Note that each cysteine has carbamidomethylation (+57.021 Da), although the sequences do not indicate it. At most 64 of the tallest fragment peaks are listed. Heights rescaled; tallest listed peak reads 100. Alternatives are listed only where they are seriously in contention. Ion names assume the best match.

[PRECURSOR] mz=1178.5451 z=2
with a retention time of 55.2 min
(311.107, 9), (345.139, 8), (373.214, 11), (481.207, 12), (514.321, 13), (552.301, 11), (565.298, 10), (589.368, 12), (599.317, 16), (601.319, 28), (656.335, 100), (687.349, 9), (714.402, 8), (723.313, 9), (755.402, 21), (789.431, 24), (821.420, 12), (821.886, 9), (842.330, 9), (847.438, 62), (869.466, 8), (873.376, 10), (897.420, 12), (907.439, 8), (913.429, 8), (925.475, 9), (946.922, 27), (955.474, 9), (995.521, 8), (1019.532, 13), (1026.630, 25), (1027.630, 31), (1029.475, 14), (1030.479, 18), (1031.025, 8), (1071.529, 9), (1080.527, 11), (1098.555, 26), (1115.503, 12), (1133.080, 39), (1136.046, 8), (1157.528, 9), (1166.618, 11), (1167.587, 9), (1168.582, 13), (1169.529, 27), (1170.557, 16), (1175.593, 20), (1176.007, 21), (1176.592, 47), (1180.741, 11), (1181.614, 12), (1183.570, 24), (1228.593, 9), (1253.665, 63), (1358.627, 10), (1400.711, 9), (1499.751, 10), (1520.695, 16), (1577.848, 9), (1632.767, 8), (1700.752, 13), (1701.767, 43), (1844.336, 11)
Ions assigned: y3 (373.214), y5 (599.317), y6 (656.335), y7 (755.402), y9 (955.474), y10 (1115.503), y11 (1228.593), y13 (1520.695), b2 (311.107), b4 (481.207), b6 (723.313), b14 (1700.752), precursor-H2O^2 (1169.529)
ID: YM[+15.9949]VANQLYELCEAVGPEPTR
Conf.: highly likely
Formula: C102H158N26O34S2
Monoisotopic mass: 2355.0875 Da
Precursor error: -5.0 ppm
Backbone bonds with an ion: 11 of 19
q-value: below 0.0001
Order not fixed by the main ion series: Y1-M2, V3-A4, N5-Q6, Y8-E9, E12-A13, P16-E17, P18-R20

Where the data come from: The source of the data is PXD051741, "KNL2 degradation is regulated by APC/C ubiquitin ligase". The origin of the sample is Arabidopsis thaliana. Enzymatic digestion was performed using trypsin. The instrument used was maXis.